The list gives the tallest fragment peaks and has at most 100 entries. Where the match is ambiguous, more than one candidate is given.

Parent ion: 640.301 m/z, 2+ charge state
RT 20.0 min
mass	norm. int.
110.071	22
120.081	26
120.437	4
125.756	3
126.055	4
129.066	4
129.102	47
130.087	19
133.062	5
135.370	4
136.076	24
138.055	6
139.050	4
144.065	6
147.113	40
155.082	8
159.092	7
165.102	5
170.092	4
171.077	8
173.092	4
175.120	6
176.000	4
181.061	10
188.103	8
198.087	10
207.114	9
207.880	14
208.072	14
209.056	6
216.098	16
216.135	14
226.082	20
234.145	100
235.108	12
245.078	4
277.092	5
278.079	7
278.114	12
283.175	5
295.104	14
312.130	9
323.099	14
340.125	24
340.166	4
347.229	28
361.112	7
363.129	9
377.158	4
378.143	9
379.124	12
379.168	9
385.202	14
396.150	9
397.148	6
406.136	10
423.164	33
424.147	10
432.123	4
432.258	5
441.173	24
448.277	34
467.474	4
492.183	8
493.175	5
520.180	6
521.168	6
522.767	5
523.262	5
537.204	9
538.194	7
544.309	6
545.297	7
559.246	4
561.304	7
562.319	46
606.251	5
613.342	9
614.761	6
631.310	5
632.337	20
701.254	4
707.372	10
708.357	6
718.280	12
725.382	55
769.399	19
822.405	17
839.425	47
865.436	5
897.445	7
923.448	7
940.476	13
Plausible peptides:
- (pyro)-QNNTNYNTLSK	0.99
Molecular formula: C53H82N16O21; Intensity explained: 63%; Bonds covered: 9 of 10; Measured neutral mass: 1278.587 Da; Order taken from the database: Q1-N2
Interpreted peaks: {"y1": 147.113, "y2": 234.145, "y3": 347.229, "y4": 448.277, "y5": 562.319, "y6": 725.382, "y7": 839.425, "y8": 940.476, "b2": 226.082, "b3": 340.125, "b4": 441.173, "b6": 718.280, "y1-H2O": 129.102, "y1-NH3": 130.087, "y2-H2O": 216.135, "y5-H2O": 544.309, "y5-NH3": 545.297, "y6-H2O": 707.372, "y6-NH3": 708.357, "y7-NH3": 822.405, "y8-NH3": 923.448, "b2-H2O": 208.072, "b2-NH3": 209.056, "b3-NH3": 323.099, "b4-H2O": 423.164, "b4-NH3": 424.147, "b5-H2O": 537.204, "b5-NH3": 538.194, "b6-NH3": 701.254, "a2": 198.087, "a3": 312.130, "NT-CO internal": 188.103, "NT internal": 216.098, "NY internal": 278.114, "Y immonium": 136.076}

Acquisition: Cleavage enzyme: trypsin. Peptides were fragmented with HCD and the spectra were recorded on Q Exactive.